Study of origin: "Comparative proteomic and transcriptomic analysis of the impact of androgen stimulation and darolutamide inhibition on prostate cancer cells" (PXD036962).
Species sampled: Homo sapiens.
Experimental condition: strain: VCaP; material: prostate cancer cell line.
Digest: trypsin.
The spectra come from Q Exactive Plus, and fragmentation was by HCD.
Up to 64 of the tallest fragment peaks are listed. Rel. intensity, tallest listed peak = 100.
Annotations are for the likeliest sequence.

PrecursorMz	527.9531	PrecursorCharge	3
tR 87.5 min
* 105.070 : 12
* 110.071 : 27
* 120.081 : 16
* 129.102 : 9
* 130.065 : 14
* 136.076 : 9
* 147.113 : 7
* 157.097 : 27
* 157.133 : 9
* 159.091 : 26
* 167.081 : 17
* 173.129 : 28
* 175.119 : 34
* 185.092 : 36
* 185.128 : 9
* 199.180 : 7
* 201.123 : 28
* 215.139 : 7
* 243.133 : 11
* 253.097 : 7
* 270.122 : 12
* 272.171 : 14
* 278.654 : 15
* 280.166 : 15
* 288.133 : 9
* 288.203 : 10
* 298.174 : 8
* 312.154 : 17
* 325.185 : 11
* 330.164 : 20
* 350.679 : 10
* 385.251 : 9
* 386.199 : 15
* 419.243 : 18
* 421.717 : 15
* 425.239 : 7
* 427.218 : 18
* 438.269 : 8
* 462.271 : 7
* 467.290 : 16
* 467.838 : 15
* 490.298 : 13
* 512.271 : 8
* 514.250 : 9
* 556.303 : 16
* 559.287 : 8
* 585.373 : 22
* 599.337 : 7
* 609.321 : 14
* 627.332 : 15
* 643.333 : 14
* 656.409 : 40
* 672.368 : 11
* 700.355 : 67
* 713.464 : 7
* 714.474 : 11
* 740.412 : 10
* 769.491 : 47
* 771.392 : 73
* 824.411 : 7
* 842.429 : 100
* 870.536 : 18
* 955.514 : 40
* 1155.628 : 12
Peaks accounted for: y8 at 842.43 | y7 at 771.39 | y6 at 700.36 | y9 at 955.51 | b2 at 185.09 | y1 at 175.12 | internal-SL at 201.12 | internal-SL-CO at 173.13 | a2 at 157.10 | imm H at 110.07 | internal-SLE at 330.16 | y3 at 419.24 | b4 at 427.22 | internal-SLE-H2O at 312.15 | b2-H2O at 167.08 | y4 at 556.30 | b3-H2O at 280.17 | y7(2+) at 386.20 | y8(2+) at 421.72 | y4(2+) at 278.65 | b6 at 627.33 | y5 at 643.33 | b6-H2O at 609.32 | y11 at 1155.63 | internal-LE at 243.13 | y2 at 288.20 | b7 at 740.41 | y6(2+) at 350.68 | internal-LA at 185.13 | b5 at 514.25 | internal-LA-CO at 157.13 | b3 at 298.17 | internal-LE-CO at 215.14 | a6 at 599.34 | y8-H2O at 824.41
Call: PSLESLLAAGSHMLR [very high]
Chemical formula: C68H116N20O21S
Error: +1.9 ppm
Explained intensity: 66%
Bond coverage: 13 of 14
Observed mass: 1580.837 Da
Order taken from the database: P1-S2